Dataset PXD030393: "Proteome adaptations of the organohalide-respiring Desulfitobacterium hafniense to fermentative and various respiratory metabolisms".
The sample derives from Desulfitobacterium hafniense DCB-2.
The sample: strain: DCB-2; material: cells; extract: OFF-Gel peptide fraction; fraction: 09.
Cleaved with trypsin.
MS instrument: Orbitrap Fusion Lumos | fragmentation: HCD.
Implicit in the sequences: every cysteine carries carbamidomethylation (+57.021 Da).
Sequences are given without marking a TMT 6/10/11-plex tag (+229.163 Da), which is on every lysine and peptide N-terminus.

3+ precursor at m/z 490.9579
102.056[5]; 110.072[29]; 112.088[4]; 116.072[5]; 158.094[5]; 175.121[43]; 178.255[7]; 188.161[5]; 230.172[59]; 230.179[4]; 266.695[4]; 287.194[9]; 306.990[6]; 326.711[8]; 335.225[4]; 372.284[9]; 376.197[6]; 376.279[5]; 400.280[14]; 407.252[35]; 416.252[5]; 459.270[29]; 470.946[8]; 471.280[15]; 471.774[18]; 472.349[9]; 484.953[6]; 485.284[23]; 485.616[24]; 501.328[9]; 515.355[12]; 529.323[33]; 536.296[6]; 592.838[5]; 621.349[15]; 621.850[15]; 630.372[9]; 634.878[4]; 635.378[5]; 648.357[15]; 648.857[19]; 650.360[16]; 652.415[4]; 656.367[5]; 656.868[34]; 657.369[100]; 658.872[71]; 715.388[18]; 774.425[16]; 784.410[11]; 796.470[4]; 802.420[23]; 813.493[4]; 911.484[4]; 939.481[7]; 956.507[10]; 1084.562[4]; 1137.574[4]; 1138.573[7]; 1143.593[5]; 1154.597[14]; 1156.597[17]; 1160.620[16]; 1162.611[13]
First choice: GLEEGSHKR [99%]
Mods: only the fixed ones; Calculated monoisotopic mass: 1469.8356 Da; Error: +11.0 ppm; Intensity explained: 47%; Bonds covered: 8 of 8; Source protein: Glycerol-3-phosphate dehydrogenase [NAD(P)+] (gpsA, Q24VA4); Taxon: Desulfitobacterium hafniense; Order not shown by the fragments: none
Marked peaks: 102.056: E immonium, 110.072: H immonium, 112.088: R-NH3 immonium, 158.094: y1-NH3, 175.121: y1, 230.172: whole tag, 266.695: y2²⁺, 287.194: b1, 326.711: y3-NH3²⁺, 335.225: y3²⁺, 372.284: a2, 400.280: b2, 407.252: y5²⁺, 471.774: y6²⁺, 484.953: precursor-H2O³⁺, 485.284: precursor-NH3³⁺, 485.616: precursor-NH3³⁺+i, 501.328: a3, 515.355: y2-NH3, 529.323: b3, 536.296: y7²⁺, 592.838: y8²⁺, 652.415: y3-NH3, 715.388: b5, 774.425: a6, 784.410: b6-H2O, 796.470: y5-NH3, 802.420: b6, 813.493: y5, 911.484: a7, 939.481: b7